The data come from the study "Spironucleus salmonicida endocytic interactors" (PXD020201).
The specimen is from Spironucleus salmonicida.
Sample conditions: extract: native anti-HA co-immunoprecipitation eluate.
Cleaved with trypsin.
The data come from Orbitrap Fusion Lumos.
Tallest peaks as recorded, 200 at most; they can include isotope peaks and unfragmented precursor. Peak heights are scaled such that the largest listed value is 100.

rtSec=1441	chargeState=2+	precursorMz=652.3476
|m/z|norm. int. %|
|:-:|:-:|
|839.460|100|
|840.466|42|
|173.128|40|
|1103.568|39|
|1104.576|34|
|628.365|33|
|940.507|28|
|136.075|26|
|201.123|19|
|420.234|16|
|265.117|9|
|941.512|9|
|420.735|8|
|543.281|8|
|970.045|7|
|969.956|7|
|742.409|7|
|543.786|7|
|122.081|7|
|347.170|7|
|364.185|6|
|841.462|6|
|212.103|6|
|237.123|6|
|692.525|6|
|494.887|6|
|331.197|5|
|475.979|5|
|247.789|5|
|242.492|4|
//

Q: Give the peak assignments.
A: 331.197 [y3], 628.365 [y6], 742.409 [y7], 839.460 [y8], 420.234 [y8 2+], 940.507 [y9], 1103.568 [y10], 201.123 [b2], 364.185 [b3], 543.281 [y10-H2O 2+], 173.128 [a2], 212.103 [int(PN)], 237.123 [int(YT-CO)], 265.117 [int(YT)], 136.075 [imm(Y)], 420.735 [y8 2+ isotope], 543.786 [y10-H2O 2+ isotope], 840.466 [y8 isotope], 841.462 [y8 2nd isotope], 941.512 [y9 isotope], 1104.576 [y10 isotope]

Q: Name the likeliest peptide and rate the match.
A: SIYTPNPLSSPK
How sure: firm, 99%

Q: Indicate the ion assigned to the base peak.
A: At m/z 839.460 the ion is y8, which denotes the last 8 residues (PNPLSSPK), charge 1+.